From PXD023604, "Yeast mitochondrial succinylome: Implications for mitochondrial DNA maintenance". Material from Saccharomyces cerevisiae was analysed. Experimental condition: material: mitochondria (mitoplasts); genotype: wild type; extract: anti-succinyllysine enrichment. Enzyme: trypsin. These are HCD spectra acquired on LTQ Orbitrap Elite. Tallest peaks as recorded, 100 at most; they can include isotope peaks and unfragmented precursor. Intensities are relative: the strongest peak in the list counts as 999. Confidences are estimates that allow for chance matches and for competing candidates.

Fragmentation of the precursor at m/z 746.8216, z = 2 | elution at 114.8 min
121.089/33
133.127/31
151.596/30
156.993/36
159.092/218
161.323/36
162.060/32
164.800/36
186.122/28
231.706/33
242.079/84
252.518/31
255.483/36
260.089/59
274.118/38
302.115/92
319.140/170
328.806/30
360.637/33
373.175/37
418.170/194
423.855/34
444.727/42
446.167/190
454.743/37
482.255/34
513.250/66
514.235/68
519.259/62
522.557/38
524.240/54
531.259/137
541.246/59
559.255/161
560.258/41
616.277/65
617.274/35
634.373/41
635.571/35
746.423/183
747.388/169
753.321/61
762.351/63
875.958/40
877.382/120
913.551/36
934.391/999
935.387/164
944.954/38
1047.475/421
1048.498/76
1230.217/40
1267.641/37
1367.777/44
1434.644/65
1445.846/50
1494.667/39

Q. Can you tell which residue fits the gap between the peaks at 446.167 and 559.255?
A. The match is leucine or isoleucine (L/I): gap 113.088, residue mass 113.084.

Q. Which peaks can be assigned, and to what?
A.
159.092 → imm(W)
242.079 → b3-H2O
260.089 → b3
274.118 → int(DW-CO)
302.115 → int(DW)
319.140 → y2
446.167 → b4
519.259 → y4
524.240 → y9(2+)
531.259 → a5
541.246 → b5-H2O
559.255 → b5
560.258 → b5 iso1
616.277 → b6
617.274 → b6 iso1
762.351 → y6
877.382 → y7
934.391 → y8
935.387 → y8 iso1
1047.475 → y9

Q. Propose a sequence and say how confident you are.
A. GSDWLGDQDSIHY
Conf.: 0.99

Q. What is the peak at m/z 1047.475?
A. m/z 1047.475 represents y9, namely the last 9 residues (LGDQDSIHY), charge 1+.

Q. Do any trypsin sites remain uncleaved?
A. Zero missed sites.